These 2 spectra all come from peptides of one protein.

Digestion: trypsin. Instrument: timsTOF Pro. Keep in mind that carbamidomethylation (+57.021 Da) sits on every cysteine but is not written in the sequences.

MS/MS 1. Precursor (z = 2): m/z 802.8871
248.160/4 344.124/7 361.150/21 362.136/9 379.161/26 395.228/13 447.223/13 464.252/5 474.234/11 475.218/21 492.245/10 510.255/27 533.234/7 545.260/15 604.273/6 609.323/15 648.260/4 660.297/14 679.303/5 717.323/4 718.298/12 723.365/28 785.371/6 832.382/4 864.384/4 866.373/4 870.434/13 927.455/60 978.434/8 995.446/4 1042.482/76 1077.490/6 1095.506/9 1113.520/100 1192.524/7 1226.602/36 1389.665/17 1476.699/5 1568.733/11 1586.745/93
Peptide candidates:
  QSYLADGFNVDFTK: 99%
Peak assignments: 248.160 is y2, 361.150 is b3-H2O, 362.136 is b3-NH3, 379.161 is b3, 395.228 is y3, 464.252 is a4, 474.234 is b4-H2O, 475.218 is b4-NH3, 492.245 is b4, 510.255 is y4, 609.323 is y5, 660.297 is b6-H2O, 717.323 is b7-H2O, 718.298 is b7-NH3, 723.365 is y6, 864.384 is b8-H2O, 870.434 is y7, 927.455 is y8, 978.434 is b9-H2O, 1042.482 is y9, 1077.490 is b10-H2O, 1095.506 is b10, 1113.520 is y10, 1192.524 is b11-H2O, 1226.602 is y11, 1389.665 is y12, 1476.699 is y13

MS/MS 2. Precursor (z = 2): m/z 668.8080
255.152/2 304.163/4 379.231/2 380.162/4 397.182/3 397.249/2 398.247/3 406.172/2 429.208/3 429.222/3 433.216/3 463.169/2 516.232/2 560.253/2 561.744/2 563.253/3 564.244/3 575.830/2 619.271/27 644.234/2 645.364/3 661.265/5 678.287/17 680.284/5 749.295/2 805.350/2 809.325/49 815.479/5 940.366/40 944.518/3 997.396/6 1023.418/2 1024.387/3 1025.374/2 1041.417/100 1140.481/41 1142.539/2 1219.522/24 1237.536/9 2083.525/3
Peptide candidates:
  VPVTMMNMEER: 99%
Peak assignments: 304.163 is y2, 379.231 is b4-H2O, 397.249 is b4, 560.253 is PVTMM internal, 561.744 is y9-H2O²⁺, 564.244 is y4, 619.271 is y10²⁺, 661.265 is y5-NH3, 678.287 is y5, 809.325 is y6, 940.366 is y7, 1024.387 is y8-NH3, 1041.417 is y8, 1140.481 is y9, 1219.522 is y10-H2O, 1237.536 is y10

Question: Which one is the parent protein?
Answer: Thyroxine-binding globulin (LOC116062600, A0A8D0A8G9, Sander lucioperca).

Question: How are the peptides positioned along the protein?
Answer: QSYLADGFNVDFTK (173-186), VPVTMMNMEER (253-263).

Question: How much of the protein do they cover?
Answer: Out of 430 residues, 25; that is 6%.